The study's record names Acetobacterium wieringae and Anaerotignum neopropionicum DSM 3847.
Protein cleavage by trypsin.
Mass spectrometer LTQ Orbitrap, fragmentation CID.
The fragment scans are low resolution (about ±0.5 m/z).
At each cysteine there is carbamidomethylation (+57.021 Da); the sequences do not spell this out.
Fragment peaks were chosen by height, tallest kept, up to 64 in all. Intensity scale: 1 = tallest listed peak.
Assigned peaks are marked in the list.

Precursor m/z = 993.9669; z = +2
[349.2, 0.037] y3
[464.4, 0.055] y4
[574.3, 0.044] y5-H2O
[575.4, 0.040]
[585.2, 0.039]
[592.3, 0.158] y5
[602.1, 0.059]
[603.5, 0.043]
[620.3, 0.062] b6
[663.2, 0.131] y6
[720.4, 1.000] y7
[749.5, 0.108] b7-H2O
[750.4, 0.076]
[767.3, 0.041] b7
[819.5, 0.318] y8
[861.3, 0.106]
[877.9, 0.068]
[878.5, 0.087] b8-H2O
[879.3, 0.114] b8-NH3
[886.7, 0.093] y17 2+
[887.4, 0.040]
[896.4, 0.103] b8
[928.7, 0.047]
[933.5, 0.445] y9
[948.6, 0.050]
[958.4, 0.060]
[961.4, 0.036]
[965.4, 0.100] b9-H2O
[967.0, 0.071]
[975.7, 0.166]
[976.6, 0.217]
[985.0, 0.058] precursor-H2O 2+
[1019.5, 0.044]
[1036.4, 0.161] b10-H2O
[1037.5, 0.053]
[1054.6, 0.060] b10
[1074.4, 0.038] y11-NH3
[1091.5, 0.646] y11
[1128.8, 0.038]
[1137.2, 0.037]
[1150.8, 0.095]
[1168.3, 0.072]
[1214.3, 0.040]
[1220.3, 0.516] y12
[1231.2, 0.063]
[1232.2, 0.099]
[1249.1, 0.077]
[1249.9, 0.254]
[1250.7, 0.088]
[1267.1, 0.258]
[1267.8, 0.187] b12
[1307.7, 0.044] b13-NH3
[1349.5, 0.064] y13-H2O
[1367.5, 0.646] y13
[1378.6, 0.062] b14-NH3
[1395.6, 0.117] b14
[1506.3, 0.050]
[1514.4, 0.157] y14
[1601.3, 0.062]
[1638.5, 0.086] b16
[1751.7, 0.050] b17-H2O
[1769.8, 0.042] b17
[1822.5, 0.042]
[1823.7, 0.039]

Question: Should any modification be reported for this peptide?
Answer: No modifications to list.

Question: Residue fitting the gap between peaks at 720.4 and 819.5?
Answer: The interval measures 99.1 and matches valine (V), residue mass 99.1.

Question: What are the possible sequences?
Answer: LTGNSFFESANVGAQDMAK
Confidence: very strong

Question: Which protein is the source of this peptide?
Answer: Autoinducer 2-binding protein LsrB (lsrB_2, A0A136WIS0, Anaerotignum neopropionicum), residues 54 to 72.

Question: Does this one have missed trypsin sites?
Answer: None were missed.